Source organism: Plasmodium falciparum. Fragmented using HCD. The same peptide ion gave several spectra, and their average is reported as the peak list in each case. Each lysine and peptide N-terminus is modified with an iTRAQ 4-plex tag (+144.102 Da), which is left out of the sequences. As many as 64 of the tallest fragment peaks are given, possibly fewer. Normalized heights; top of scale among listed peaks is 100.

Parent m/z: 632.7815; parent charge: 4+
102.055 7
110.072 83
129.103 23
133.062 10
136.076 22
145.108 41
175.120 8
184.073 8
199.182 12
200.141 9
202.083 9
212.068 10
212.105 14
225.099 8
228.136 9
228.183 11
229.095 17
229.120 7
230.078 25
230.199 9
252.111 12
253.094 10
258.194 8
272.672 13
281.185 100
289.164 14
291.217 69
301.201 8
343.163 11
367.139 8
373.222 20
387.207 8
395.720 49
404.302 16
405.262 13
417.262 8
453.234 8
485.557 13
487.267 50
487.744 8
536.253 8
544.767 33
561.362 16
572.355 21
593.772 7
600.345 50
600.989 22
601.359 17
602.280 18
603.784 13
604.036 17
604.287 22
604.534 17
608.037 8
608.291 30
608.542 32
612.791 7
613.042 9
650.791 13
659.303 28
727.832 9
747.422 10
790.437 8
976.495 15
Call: IDNLFNDHNDNS[+79.9663]DNDNRK (99%)
Modified residues: phosphorylation on S12 | Elemental formula: C94[13C]6H155N32[15N]2O41P | Monoisotopic mass: 2527.0969 Da | Matched intensity: 70% | Residues the ladder does not order: N6-D7, H8-S12, N14-D15, N16-R17
Peak identities:
102.055 7 ?
110.072 83 imm H
129.103 23 ?
133.062 10 ?
136.076 22 ?
145.108 41 tag ion
175.120 8 ?
184.073 8 ?
199.182 12 ?
200.141 9 internal NL-CO
202.083 9 internal DN-CO
212.068 10 ?
212.105 14 ?
225.099 8 internal DH-CO
228.136 9 internal NL
228.183 11 ?
229.095 17 ?
229.120 7 ?
230.078 25 internal DN
230.199 9 a1
252.111 12 internal HN
253.094 10 internal DH
258.194 8 b1
272.672 13 y3-NH3(2+)
281.185 100 y3(2+)
289.164 14 ?
291.217 69 y1
301.201 8 ?
343.163 11 internal DNL
367.139 8 internal NDH
373.222 20 b2
387.207 8 y5-NH3(2+)
395.720 49 y5(2+)
404.302 16 ?
405.262 13 ?
417.262 8 ?
453.234 8 y6(2+)
485.557 13 ?
487.267 50 b3
487.744 8 y7-H3PO4(2+)
536.253 8 ?
544.767 33 y8-H3PO4(2+)
561.362 16 y3
572.355 21 a4
593.772 7 ?
600.345 50 b4
600.989 22 ?
601.359 17 b4 iso1
602.280 18 y9-H3PO4(2+)
603.784 13 ?
604.036 17 ?
604.287 22 ?
604.534 17 ?
608.037 8 ?
608.291 30 precursor-H3PO4(4+)
608.542 32 precursor-H3PO4(4+) iso1
612.791 7 ?
613.042 9 ?
650.791 13 ?
659.303 28 y10-H3PO4(2+)
727.832 9 y11-H3PO4(2+)
747.422 10 b5
790.437 8 y5
976.495 15 b7